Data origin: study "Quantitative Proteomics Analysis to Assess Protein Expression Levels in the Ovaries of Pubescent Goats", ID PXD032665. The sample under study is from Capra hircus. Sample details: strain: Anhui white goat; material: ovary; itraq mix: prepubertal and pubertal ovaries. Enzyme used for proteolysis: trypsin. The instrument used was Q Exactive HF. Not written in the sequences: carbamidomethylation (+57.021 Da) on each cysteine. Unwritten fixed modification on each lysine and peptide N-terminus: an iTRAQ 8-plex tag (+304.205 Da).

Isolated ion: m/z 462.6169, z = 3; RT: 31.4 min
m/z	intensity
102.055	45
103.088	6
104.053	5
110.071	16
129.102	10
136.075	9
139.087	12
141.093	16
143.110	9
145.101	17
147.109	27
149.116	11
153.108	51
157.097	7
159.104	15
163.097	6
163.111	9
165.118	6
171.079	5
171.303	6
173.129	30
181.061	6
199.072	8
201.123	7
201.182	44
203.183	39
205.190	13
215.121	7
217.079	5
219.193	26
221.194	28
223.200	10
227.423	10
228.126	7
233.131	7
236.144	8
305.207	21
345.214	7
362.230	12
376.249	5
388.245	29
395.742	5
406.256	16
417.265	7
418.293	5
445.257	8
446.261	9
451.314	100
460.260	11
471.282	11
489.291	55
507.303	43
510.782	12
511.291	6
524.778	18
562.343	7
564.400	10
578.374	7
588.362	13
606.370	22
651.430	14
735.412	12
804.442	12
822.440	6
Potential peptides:
  TTVESLK (confidence 0.99)
Mods: only the fixed ones | Chemical formula: C47[13C]14H108N14[15N]2O19 | Matched intensity: 33% | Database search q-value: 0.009 | Order not shown by the fragments: none
Assigned peaks:
y1 451.31
b2-18 489.29
E immonium 102.06
b2 507.30
b3 606.37
b1 406.26
y3 651.43
b3-18 588.36
b4 735.41
y2 564.40
a3 578.37
b5 822.44